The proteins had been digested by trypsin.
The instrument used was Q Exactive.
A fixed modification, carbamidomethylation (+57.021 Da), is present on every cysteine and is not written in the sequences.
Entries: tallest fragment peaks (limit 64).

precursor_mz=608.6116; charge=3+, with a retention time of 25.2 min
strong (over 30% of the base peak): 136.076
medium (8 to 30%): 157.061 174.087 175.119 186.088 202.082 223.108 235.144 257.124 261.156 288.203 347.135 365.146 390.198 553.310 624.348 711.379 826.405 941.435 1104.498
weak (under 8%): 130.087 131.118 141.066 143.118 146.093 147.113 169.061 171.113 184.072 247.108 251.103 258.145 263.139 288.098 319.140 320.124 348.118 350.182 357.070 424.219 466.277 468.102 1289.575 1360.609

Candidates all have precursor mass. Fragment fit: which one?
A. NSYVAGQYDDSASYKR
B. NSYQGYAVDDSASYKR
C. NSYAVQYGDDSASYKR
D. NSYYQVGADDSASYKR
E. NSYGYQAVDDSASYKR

Which one? A, NSYVAGQYDDSASYKR.

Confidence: near certain
Interpreted peaks:
ion	m/z
imm Y	136.076
internal-VA-CO	143.118
internal-VA	171.113
a2	174.087
y1	175.119
b2-H2O	184.072
internal-GQ	186.088
b2	202.082
internal-SY-CO	223.108
internal-YV-CO	235.144
internal-SY	251.103
internal-AGQ	257.124
internal-YV	263.139
b3-H2O	347.135
b3-NH3	348.118
b3	365.146
y3	466.277
y4	553.310
y5	624.348
y6	711.379
y7	826.405
y8	941.435
y9	1104.498
y11	1289.575
y12	1360.609